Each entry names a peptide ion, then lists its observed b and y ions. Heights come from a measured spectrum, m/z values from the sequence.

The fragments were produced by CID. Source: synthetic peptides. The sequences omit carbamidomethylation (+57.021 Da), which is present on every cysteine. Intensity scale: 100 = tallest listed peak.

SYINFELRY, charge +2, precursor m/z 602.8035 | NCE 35
182.081 12 y1+
251.103 40 b2+
338.182 36 y2+
364.187 22 b3+
364.192 22 y5++
421.214 1 y6++
451.266 25 y3+
477.756 43 y7++
478.230 43 b4+
512.267 100 b8++
559.287 3 y8++
580.309 57 y4+
625.298 15 b5+
727.377 37 y5+
754.341 8 b6+
841.420 85 y6+
867.425 11 b7+
954.504 58 y7+
1023.526 54 b8+
1117.568 1 y8+

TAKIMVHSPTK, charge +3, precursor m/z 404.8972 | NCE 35
147.113 11 y1+
173.092 24 b2+
173.110 24 y3++
216.626 4 y4++
248.160 6 y2+
285.156 44 y5++
301.187 4 b3+
322.694 3 b6++
334.690 7 y6++
345.213 23 y3+
391.223 59 b7++
400.210 1 y7++
414.271 11 b4+
432.245 58 y4+
434.739 21 b8++
456.752 49 y8++
483.265 8 b9++
520.800 100 y9++
533.789 35 b10++
545.312 13 b5+
556.318 24 y10++
569.304 23 y5+
644.380 20 b6+
668.373 6 y6+
781.439 3 b7+
799.413 6 y7+
868.471 3 b8+
912.497 3 y8+

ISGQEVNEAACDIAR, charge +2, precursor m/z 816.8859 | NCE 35
246.156 4 y2+
258.145 1 b3+
359.240 8 y3+
386.203 5 b4+
453.211 1 y8++
474.267 14 y4+
510.232 1 y9++
515.246 6 b5+
559.767 1 y10++
614.314 14 b6+
624.288 1 y11++
634.298 42 y5+
688.317 3 y12++
705.335 54 y6+
716.828 17 y13++
728.357 8 b7+
760.344 11 y14++
776.372 58 y7+
857.400 9 b8+
905.415 30 y8+
928.437 10 b9+
999.474 10 b10+
1019.457 100 y9+
1118.526 40 y10+
1159.505 5 b11+
1247.568 23 y11+
1274.532 5 b12+
1375.627 1 y12+
1387.616 5 b13+
1432.649 2 y13+
1458.653 4 b14+
1519.681 1 y14+

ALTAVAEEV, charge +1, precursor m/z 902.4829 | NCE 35
286.176 1 b3+
357.213 4 b4+
376.171 1 y3+
447.209 1 y4+
456.282 19 b5+
527.319 17 b6+
546.277 6 y5+
617.314 4 y6+
656.361 40 b7+
718.362 6 y7+
785.404 100 b8+
831.446 1 y8+

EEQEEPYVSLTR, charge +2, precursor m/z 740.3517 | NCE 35
259.092 3 b2+
276.167 2 y2+
387.151 7 b3+
389.251 4 y3+
418.237 1 y7++
476.283 32 y4+
482.759 1 y8++
516.194 2 b4+
547.280 1 y9++
575.351 6 y5+
611.309 7 y10++
645.236 13 b5+
675.830 1 y11++
835.467 100 y7+
905.352 1 b7+
964.510 18 y8+
1004.421 9 b8+
1091.453 1 b9+
1093.552 9 y9+
1204.537 1 b10+
1221.611 2 y10+
1305.584 1 b11+
1350.654 1 y11+

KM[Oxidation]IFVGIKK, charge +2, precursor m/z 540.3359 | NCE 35
223.160 1 y4++
275.208 15 y2+
276.138 10 b2+
318.183 1 b5++
346.229 1 y6++
388.292 3 y3+
389.222 6 b3+
402.771 1 y7++
403.236 1 b7++
445.313 22 y4+
476.288 100 y8++
536.290 1 b4+
544.382 3 y5+
635.359 14 b5+
691.450 32 y6+
692.380 16 b6+
804.534 61 y7+
805.464 100 b7+
933.559 62 b8+
951.570 97 y8+

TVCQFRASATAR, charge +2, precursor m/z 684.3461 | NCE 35
201.123 3 b2+
246.156 8 y2+
288.659 4 y6++
347.204 14 y3+
361.154 7 b3+
366.709 2 y7++
396.695 2 b6++
418.241 17 y4+
432.213 8 b7++
440.243 10 y8++
489.213 6 b4+
504.273 20 y9++
505.273 33 y5+
511.248 5 b9++
561.772 5 b10++
576.310 100 y6+
584.288 27 y10++
597.290 14 b11++
636.281 15 b5+
732.411 5 y7+
792.382 30 b6+
863.419 32 b7+
879.480 7 y8+
950.451 12 b8+
1007.538 4 y9+
1021.488 23 b9+
1122.536 21 b10+
1167.569 5 y10+
1193.573 65 b11+

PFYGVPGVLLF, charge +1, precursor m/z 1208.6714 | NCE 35
392.254 1 y3+
408.192 2 b3+
465.213 5 b4+
491.323 1 y4+
548.344 1 y5+
564.282 19 b5+
645.397 100 y6+
661.334 3 b6+
718.356 6 b7+
744.465 2 y7+
801.487 2 y8+
817.424 31 b8+
930.508 37 b9+
964.550 4 y9+
1043.592 59 b10+

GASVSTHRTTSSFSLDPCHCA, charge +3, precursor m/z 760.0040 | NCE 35
216.098 1 b3+
250.086 1 y2+
274.091 5 y4++
315.166 1 b4+
322.618 1 y5++
380.131 1 y6++
387.145 7 y3+
398.707 1 b8++
402.198 1 b5+
449.230 1 b9++
480.189 1 y8++
503.246 2 b6+
543.270 2 b11++
547.175 3 y4+
586.786 3 b12++
597.239 1 y10++
640.305 3 b7+
644.228 60 y5+
660.321 9 b13++
691.279 2 y12++
703.837 9 b14++
741.803 16 y13++
759.255 1 y6+
796.406 3 b8+
817.892 100 b16++
819.854 7 y14++
866.418 1 b17++
872.339 5 y7+
888.383 6 y15++
897.454 1 b9+
938.907 4 y16++
946.434 7 b18++
959.371 10 y8+
982.423 22 y17++
998.501 2 b10+
1014.963 9 b19++
1031.957 4 y18++
1085.533 1 b11+
1094.979 1 b20++
1106.439 2 y9+
1110.992 1 y20++
1172.565 1 b12+
1193.471 1 y10+
1280.503 1 y11+
1319.634 1 b13+
1406.666 1 b14+
1482.599 1 y13+
1519.750 1 b15+
1634.777 1 b16+
1891.860 1 b18+